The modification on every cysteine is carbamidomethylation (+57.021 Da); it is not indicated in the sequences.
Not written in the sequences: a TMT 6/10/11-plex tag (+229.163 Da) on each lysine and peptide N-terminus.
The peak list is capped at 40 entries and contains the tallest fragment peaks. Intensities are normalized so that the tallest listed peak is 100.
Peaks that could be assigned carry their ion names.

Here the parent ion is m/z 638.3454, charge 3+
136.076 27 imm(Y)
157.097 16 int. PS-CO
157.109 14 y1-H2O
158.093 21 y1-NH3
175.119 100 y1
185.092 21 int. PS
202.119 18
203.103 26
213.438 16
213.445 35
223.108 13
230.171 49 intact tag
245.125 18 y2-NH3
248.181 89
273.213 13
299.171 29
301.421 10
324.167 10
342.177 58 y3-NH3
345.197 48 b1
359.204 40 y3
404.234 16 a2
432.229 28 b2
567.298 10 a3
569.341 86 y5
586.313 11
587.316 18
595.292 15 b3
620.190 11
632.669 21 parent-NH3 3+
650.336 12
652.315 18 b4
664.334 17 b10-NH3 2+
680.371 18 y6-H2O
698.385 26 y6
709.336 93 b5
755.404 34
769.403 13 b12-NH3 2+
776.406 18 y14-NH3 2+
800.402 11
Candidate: DSYGGPPRREPLPSR
Match confidence: secure, 99%
Next best: n/a
Modified residues: only the fixed ones
Formula: C80[13C]4H134N25[15N]O25
Intensity explained: 69%
Neutral mass: 1912.014 Da

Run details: The material is from Mus musculus. Sample details: run type: fraction series; material: hippocampus; time: 12 months of age; extract: RIPA-insoluble fraction (8 M urea, 2% SDS); tmt mix: wild type and N40K transgenic; fraction: 25. Digestion: trypsin. Acquisition details: instrument Q Exactive HF, fragmentation HCD.